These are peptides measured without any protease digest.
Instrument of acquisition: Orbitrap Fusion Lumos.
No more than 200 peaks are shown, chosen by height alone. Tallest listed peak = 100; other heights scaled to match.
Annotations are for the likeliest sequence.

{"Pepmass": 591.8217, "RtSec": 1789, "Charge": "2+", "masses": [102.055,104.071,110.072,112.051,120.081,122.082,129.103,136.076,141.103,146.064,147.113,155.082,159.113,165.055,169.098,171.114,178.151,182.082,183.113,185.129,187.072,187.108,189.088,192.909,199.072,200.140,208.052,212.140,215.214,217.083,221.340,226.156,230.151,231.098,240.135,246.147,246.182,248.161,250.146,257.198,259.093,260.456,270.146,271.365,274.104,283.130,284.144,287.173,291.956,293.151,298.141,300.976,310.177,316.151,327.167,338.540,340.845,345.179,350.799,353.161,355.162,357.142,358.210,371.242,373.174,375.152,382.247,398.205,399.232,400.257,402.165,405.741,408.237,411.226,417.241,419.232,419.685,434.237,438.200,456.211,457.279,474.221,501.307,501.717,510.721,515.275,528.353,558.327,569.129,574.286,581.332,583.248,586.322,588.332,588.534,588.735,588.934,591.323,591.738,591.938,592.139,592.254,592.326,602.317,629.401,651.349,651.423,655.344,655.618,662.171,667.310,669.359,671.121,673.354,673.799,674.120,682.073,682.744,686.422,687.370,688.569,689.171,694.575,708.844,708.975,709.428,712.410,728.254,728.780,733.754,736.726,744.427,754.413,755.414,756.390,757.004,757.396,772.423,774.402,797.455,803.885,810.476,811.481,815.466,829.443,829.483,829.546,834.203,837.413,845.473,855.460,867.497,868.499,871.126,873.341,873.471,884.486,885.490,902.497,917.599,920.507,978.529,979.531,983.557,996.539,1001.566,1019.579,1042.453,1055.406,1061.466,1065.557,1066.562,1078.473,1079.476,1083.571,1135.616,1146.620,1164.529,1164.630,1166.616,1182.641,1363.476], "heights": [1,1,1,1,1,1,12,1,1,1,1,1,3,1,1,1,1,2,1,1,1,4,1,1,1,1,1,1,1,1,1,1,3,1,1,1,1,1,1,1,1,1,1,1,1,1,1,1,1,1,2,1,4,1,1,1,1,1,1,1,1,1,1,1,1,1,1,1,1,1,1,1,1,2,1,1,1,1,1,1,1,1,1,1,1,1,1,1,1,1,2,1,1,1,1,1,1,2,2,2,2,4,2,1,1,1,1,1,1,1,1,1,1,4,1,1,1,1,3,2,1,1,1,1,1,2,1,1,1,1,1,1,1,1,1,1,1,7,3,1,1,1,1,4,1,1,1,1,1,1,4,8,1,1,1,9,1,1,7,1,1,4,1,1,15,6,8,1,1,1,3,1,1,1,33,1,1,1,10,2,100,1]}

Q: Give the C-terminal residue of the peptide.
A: Y, that is, tyrosine.

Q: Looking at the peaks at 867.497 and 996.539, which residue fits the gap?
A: Peak-to-peak difference 129.042; matches glutamate (E), residue mass 129.043.

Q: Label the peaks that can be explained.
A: 102.055: imm E, 136.076: imm Y, 159.113: a(2), 169.098: b(2)-H2O, 171.114: internal AV, 182.082: y(1), 187.072: internal EG, 187.108: b(2), 189.088: internal SE-CO, 199.072: internal SE-H2O, 200.140: internal KA, 212.140: internal TK-H2O, 217.083: internal SE, 230.151: internal TK, 274.104: internal SEG, 287.173: internal GTK, 293.151: y(2)-NH3, 298.141: b(3)-H2O, 310.177: y(2), 316.151: b(3), 345.179: a(4), 355.162: b(4)-H2O, 358.210: internal GTKA, 373.174: b(4), 375.152: internal SEGT, 400.257: internal TKAV, 405.741: y(7)++, 411.226: y(3), 456.211: b(5)-H2O, 474.221: b(5), 581.332: y(5), 602.317: b(6), 655.344: b(7)-H2O, 673.354: b(7), 709.428: y(6), 744.427: a(8), 754.413: b(8)-H2O, 755.414: b(8)-H2O M+1, 772.423: b(8), 810.476: y(7), 811.481: y(7) M+1, 845.473: a(9), 855.460: b(9)-H2O, 867.497: y(8), 868.499: y(8) M+1, 873.471: b(9), 978.529: y(9)-H2O, 979.531: y(9)-H2O M+1, 983.557: b(10)-H2O, 996.539: y(9), 1001.566: b(10), 1065.557: y(10)-H2O, 1066.562: y(10)-H2O M+1, 1083.571: y(10), 1182.641: precursor

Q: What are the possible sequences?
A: VSEGTKAVTKY
Confidence: 99%
Also possible: none in contention

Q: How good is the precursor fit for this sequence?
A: Theoretical m/z = 591.8219, thus error = -0.3 ppm.

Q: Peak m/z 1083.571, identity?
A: The signal at m/z 1083.571 is annotated y(10): the last 10 residues (SEGTKAVTKY), charge 1+.